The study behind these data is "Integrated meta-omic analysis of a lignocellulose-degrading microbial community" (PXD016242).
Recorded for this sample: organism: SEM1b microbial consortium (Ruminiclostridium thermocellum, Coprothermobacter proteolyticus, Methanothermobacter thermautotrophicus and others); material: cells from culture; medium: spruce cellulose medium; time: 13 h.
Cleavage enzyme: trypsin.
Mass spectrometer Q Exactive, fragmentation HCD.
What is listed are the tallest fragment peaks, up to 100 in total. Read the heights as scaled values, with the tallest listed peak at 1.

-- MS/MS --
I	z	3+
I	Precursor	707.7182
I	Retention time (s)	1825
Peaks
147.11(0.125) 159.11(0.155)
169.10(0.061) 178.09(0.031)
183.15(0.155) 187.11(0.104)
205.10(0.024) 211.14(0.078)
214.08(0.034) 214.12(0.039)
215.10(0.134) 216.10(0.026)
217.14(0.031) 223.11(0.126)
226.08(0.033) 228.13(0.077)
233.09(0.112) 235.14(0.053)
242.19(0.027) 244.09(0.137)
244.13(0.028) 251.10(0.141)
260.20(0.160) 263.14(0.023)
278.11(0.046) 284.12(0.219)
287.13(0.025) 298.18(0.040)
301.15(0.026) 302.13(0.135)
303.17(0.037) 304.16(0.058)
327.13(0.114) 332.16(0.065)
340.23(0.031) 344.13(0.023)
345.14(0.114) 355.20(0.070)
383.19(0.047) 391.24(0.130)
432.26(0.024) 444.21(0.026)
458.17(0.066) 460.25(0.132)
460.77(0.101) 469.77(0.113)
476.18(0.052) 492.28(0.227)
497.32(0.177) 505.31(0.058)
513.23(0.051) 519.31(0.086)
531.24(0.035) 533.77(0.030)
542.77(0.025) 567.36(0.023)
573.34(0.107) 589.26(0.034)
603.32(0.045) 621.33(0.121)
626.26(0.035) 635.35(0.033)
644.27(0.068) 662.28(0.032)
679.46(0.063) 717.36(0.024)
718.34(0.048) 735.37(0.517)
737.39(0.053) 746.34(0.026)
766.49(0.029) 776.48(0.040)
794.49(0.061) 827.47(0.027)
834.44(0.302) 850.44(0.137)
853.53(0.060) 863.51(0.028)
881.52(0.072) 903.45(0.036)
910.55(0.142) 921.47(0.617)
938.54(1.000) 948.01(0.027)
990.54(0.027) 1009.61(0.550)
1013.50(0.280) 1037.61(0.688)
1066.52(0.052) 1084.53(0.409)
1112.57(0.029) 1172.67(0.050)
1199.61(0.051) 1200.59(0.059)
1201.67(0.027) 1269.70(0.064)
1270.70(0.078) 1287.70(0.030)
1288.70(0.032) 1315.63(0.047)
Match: GGLLRPISSGVYSVNETMLK, 99%
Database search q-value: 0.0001
Protein match: Probable butyrate kinase (buk, B5Y8N2)
Residues: 76-95
Taxon: Coprothermobacter proteolyticus
Residues the ladder does not order: G1-L3, L4-R5, P6-S8
Peaks accounted for: 147.11: y1, 260.20: y2, 391.24: y3, 492.28: y4, 621.33: y5, 735.37: y6, 834.44: y7, 921.47: y8, 1084.53: y9, 542.77: y9^2, 228.13: b3, 497.32: b5, 794.49: b8, 881.52: b9, 938.54: b10, 469.77: b10^2, 1037.61: b11, 519.31: b11^2, 1287.70: b13, 242.19: y2-H2O, 603.32: y5-H2O, 717.36: y6-H2O, 718.34: y6-NH3, 903.45: y8-H2O, 1066.52: y9-H2O, 533.77: y9-H2O^2, 776.48: b8-H2O, 863.51: b9-H2O, 432.26: b9-H2O^2, 460.77: b10-H2O^2, 1269.70: b13-H2O, 635.35: b13-H2O^2, 766.49: a8, 853.53: a9, 910.55: a10, 1009.61: a11, 159.11: int. SV-CO, 169.10: int. SV-H2O, 183.15: int. PI-CO, 187.11: int. SV, 211.14: int. PI, 214.12: int. VN, 216.10: int. NE-CO, 223.11: int. YS-CO, 226.08: int. NE-H2O, 233.09: int. YS-H2O, 235.14: int. VY-CO, 244.09: int. NE, 244.13: int. SGV, 251.10: int. YS, 263.14: int. VY, 298.18: int. PIS, 301.15: int. SVN, 327.13: int. NET-H2O, 345.14: int. NET, 444.21: int. VNET, 476.18: int. NETM, 1270.70: b13-H2O iso1, 1288.70: b13 iso1
Looks chimeric with: VDSVYNYLGVRE, 2+, precursor 707.36. Ions: 215.10: b2, 302.13: b3, 304.16: y2, 460.25: y4, 573.34: y5, 850.44: y7, 1013.50: y8, 1112.57: y9, 1199.61: y10